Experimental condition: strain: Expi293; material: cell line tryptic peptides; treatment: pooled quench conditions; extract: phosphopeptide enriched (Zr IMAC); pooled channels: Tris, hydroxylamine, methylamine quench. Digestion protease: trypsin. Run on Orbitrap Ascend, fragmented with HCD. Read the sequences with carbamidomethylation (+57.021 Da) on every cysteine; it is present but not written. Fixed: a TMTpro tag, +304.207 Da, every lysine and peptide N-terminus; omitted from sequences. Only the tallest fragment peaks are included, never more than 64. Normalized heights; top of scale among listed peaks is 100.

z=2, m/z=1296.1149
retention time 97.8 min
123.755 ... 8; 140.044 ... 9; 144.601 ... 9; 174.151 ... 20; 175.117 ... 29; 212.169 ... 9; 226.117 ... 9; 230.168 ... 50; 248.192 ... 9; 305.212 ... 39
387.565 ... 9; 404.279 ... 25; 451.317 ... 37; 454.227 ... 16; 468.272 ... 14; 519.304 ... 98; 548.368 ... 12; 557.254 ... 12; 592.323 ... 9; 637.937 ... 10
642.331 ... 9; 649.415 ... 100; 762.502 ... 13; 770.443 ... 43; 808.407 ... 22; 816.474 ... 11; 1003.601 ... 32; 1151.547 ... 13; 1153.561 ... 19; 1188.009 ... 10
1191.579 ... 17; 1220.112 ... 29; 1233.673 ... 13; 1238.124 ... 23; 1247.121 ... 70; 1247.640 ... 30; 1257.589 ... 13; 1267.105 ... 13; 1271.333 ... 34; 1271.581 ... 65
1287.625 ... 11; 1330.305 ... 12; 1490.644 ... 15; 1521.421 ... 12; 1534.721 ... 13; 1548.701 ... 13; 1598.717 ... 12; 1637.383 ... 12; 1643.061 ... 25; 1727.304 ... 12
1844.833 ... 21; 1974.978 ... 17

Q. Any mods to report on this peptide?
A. Yes, record phosphorylation on S9.

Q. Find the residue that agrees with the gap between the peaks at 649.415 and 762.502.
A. They sit 113.087 apart, and that matches leucine or isoleucine (L/I) (residue mass 113.084).

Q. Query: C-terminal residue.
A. Lysine, written K.

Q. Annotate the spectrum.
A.
451.317  y1 +K
649.415  y3 +PT
762.502  y4 +L
1003.601  y7 +GPS
404.279  b1 +V
519.304  b2 +D
816.474  b5 +PSL
1191.579  b8 +MED
1490.644  b11-H3PO4
1844.833  b15-H3PO4
1247.121  parent-H3PO4^2
305.212  whole tag

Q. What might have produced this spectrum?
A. VDPSLMEDS[Phospho]DDGPSLPTK, probability 0.98

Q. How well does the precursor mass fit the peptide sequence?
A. The calculated m/z equals 1296.1258; accordingly, the error equals -8.4 ppm.

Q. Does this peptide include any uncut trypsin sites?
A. The peptide contains none.